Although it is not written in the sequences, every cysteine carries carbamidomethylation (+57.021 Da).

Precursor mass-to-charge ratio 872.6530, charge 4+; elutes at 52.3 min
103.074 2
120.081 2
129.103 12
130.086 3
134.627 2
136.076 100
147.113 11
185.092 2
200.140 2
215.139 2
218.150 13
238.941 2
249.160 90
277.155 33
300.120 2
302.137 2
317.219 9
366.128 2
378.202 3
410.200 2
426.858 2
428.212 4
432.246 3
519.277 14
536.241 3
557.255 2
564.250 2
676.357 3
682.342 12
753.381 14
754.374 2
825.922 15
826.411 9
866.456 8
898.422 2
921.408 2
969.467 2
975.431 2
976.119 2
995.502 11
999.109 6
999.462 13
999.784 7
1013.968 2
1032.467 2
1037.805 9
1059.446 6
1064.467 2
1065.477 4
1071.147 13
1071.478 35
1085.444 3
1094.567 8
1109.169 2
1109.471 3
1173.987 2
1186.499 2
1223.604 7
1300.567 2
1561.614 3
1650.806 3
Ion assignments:
147.113 y1 +K
218.150 y2 +A
317.219 y3 +V
432.246 y4 +D
519.277 y5 +S
682.342 y6 +Y
753.381 y7 +A
866.456 y8 +I
995.502 y9 +E
1094.567 y10 +V
1223.604 y11 +E
676.357 y12++ +K
1650.806 y15 +PSD
825.922 y15++
1013.968 y18++ +N(deam)TC
921.408 y24+++
999.462 y26+++ +AY
1071.147 y28+++ +TN
277.155 b2 +YL
378.202 b3 +T
969.467 b8
129.103 y1-H2O
130.086 y1-NH3
200.140 y2-H2O
249.160 a2
185.092 internal PS
215.139 internal LT
300.120 internal PSD
302.137 internal SDV
366.128 internal YSD
428.212 internal PSDK
557.255 internal PSDKE
120.081 imm F
136.076 imm Y
1071.478 y28+++ M+1
First choice: YLTNAYSRDEFTN(deam)TCPSDKEVEIAYSDVAK (75%); YLTNAYSRDEFTNTCPSDKEVEIAYSDVAK as its M+1 isotope (10%); YLTN(deam)AYSRDEFTNTCPSDKEVEIAYSDVAK (5%)
Protein: Chloride intracellular channel protein 4 (CLIC4, Q9Y696); Residues: 220-249; Precursor neutral mass: 3486.583 Da

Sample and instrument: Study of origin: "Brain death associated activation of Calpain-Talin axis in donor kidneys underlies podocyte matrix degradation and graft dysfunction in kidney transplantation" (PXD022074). The origin of the sample is Homo sapiens. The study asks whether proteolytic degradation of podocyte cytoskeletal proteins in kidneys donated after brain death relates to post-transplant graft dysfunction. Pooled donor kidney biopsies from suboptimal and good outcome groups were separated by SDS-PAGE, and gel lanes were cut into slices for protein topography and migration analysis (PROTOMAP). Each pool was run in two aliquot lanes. Conditions of this sample: run type: fraction series; material: kidney cortex biopsy, pooled; fraction: gel slice 18. Proteolytic enzyme: trypsin. Recorded on Q Exactive HF.